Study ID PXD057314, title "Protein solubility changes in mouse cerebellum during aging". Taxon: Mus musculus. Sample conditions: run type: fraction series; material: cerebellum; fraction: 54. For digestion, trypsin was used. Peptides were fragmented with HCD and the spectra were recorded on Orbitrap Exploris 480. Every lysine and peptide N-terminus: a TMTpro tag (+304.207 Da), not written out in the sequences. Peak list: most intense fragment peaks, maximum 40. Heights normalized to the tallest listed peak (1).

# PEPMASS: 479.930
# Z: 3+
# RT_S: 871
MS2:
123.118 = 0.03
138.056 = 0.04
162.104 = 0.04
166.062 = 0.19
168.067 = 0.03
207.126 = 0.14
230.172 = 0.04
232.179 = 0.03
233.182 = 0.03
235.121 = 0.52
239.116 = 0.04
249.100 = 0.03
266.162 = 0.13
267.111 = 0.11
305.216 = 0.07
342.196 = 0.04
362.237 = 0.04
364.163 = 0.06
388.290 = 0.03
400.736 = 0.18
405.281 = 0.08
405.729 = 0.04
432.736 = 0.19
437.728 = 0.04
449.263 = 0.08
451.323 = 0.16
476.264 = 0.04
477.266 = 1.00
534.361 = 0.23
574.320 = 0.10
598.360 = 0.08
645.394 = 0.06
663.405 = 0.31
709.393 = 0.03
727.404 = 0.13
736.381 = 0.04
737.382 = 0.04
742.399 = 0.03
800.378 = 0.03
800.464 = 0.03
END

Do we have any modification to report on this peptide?
Yes, report oxidation on M6.

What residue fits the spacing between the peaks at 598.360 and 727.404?
Subtraction gives 129.044, which matches the residue mass of glutamate (E) (129.043).

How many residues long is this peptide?
It has 7 residues.

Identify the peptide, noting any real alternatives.
GDPHEM(+15.99)K
Reliability: 99%

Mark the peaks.
y1	451.323
y2	598.360
y3	727.404
y4++	432.736
b1	362.237
b2	477.266
b3	574.320
y2-CH4SO	534.361
y3-CH4SO	663.405
y3-H2O	709.393
y4-CH4SO	800.464
y4-CH4SO++	400.736
PHE internal	364.163
intact tag	305.216